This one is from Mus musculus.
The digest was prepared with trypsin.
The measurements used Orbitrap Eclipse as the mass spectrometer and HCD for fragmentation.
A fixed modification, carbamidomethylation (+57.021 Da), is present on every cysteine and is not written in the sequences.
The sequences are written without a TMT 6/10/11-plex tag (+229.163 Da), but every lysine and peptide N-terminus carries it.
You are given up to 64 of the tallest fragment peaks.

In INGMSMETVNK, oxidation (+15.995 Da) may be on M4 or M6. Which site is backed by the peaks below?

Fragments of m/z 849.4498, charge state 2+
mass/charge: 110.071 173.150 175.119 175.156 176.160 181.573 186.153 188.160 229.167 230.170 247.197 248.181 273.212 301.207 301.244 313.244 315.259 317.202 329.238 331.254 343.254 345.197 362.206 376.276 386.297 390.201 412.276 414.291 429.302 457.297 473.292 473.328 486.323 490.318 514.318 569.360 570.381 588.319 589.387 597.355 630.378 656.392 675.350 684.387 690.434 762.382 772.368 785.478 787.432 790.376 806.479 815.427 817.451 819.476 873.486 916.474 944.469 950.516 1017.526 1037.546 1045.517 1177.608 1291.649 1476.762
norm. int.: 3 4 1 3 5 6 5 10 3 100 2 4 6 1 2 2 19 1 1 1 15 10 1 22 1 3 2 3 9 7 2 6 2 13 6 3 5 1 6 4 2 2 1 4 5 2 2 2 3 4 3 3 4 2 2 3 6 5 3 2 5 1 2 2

The modified site is M4, giving INGM(+15.99)SMETVNK. A fit to y6 at 950.516 and y7 at 1037.546 is obtained with M4 and not with M6.

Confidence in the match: 0.99
Explained peaks:
  230.170 intact tag
  315.259 a1
  343.254 b1
  376.276 y1
  429.302 a2
  457.297 b2
  473.292 y2-NH3
  486.323 a3
  490.318 y2
  514.318 b3
  589.387 y3
  597.355 b4-CH4SO
  684.387 b5-CH4SO
  690.434 y4
  815.427 b6-CH4SO
  817.451 precursor-CH4SO(2+)
  819.476 y5
  944.469 b7-CH4SO
  950.516 y6
  1037.546 y7
  1045.517 b8-CH4SO
  1177.608 y9-CH4SO
  1291.649 y10-CH4SO